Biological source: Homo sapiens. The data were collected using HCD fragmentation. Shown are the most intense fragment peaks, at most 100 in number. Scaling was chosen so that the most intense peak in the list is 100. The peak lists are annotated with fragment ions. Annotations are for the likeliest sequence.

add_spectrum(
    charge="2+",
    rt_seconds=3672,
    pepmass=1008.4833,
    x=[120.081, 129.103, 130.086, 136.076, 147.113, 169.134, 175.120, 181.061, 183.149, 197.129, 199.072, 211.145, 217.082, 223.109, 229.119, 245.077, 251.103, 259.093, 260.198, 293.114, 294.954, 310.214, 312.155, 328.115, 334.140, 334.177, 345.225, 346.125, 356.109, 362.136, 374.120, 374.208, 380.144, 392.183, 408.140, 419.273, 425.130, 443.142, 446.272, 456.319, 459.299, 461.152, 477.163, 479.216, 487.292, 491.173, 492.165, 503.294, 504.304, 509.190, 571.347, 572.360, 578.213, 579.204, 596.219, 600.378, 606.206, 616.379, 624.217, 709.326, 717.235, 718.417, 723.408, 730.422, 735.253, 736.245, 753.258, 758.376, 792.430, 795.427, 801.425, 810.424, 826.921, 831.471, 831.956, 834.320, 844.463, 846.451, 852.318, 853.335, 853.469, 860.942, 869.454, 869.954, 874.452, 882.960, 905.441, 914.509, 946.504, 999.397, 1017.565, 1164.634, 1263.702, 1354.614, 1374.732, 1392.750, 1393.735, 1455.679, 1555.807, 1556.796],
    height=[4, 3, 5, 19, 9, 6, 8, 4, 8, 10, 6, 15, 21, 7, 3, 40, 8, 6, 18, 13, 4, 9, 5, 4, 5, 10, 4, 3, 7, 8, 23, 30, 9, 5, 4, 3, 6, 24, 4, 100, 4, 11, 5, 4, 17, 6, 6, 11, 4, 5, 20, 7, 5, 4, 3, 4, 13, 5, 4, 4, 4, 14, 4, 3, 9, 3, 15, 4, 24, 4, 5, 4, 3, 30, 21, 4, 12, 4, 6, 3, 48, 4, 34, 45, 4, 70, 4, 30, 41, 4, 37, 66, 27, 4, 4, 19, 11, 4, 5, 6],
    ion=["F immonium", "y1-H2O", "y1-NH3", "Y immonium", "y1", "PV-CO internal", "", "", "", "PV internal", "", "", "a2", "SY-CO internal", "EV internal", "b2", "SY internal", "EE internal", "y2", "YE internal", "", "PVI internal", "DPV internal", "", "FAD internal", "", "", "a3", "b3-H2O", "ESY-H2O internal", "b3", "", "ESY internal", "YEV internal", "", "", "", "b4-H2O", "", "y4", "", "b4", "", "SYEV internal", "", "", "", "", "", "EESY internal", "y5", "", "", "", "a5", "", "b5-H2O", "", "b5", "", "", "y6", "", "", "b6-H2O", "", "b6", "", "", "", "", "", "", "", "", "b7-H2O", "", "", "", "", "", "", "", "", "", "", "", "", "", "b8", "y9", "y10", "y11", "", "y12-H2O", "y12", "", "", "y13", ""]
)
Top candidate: DEESYEVFADLFDPVIK 0.99
Formula: C93H134N18O32; Calculated mass: 2014.9412 Da; Precursor error: +5.4 ppm; Share of listed intensity explained: 50%; Bonds covered: 12 of 16; Stretches of unproven order: D1-E2, A9-L11, P14-V15